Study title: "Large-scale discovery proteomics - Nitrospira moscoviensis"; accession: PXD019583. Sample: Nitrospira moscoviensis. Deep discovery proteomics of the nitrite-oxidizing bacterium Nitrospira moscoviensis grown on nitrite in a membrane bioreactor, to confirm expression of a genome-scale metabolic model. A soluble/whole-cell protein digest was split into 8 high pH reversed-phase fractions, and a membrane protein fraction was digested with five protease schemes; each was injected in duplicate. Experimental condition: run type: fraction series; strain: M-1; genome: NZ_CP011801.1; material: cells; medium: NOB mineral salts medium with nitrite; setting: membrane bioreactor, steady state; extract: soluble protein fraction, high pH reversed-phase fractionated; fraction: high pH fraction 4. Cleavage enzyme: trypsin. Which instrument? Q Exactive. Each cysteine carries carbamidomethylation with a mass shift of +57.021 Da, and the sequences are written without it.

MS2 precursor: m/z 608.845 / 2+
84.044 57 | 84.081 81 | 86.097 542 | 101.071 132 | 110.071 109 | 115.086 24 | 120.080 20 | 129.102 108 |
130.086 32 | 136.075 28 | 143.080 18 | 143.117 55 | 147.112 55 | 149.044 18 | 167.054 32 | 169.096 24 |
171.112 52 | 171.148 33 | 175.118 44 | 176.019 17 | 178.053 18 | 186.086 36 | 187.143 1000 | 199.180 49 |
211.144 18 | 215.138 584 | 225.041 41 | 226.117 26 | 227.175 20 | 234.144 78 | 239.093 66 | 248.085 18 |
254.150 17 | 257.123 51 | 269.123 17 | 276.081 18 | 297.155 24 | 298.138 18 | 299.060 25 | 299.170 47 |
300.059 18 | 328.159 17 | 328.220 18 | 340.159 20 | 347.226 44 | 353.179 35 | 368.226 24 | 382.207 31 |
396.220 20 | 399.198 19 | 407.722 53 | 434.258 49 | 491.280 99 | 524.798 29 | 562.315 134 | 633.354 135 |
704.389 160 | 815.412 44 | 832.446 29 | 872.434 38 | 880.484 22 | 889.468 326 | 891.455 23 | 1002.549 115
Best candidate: TLIGQAAAGSLSK (confidence 99%)
Modifications: none
Chemical formula: C52H93N15O18
Calculated monoisotopic mass: 1215.6823 Da
Share of listed intensity explained: 82%
Bonds covered: 11 of 12
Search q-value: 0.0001
Protein match: Putative ATPase, AAA family (NITMOv2_0800, A0A0K2G8G9)
Protein's organism: Nitrospira moscoviensis
Neutral mass: 1215.675 Da
Annotated peaks:
84.044 57 "imm(Q-17)" | 84.081 81 "imm(K-17)" | 86.097 542 "imm(L/I)" | 101.071 132 "imm(Q)" | 110.071 109 "n/a" | 115.086 24 "AA-28 internal" | 120.080 20 "n/a" | 129.102 108 "y1-18" |
130.086 32 "y1-17" | 136.075 28 "n/a" | 143.080 18 "AA internal" | 143.117 55 "IG-28 internal" | 147.112 55 "y1" | 149.044 18 "n/a" | 167.054 32 "n/a" | 169.096 24 "n/a" |
171.112 52 "IG internal" | 171.148 33 "n/a" | 175.118 44 "n/a" | 176.019 17 "n/a" | 178.053 18 "n/a" | 186.086 36 "GQ internal" | 187.143 1000 "a2" | 199.180 49 "LI-28 internal" |
211.144 18 "n/a" | 215.138 584 "b2" | 225.041 41 "n/a" | 226.117 26 "n/a" | 227.175 20 "LI internal" | 234.144 78 "y2" | 239.093 66 "n/a" | 248.085 18 "n/a" |
254.150 17 "n/a" | 257.123 51 "GQA internal" | 269.123 17 "n/a" | 276.081 18 "n/a" | 297.155 24 "n/a" | 298.138 18 "n/a" | 299.060 25 "n/a" | 299.170 47 "IGQ internal" |
300.059 18 "n/a" | 328.159 17 "GQAA internal" | 328.220 18 "b3" | 340.159 20 "n/a" | 347.226 44 "y3" | 353.179 35 "n/a" | 368.226 24 "n/a" | 382.207 31 "n/a" |
396.220 20 "n/a" | 399.198 19 "n/a" | 407.722 53 "y9-18(2+)" | 434.258 49 "y4" | 491.280 99 "y5" | 524.798 29 "n/a" | 562.315 134 "y6" | 633.354 135 "y7" |
704.389 160 "y8" | 815.412 44 "n/a" | 832.446 29 "y9" | 872.434 38 "y10-17" | 880.484 22 "n/a" | 889.468 326 "y10" | 891.455 23 "n/a" | 1002.549 115 "y11"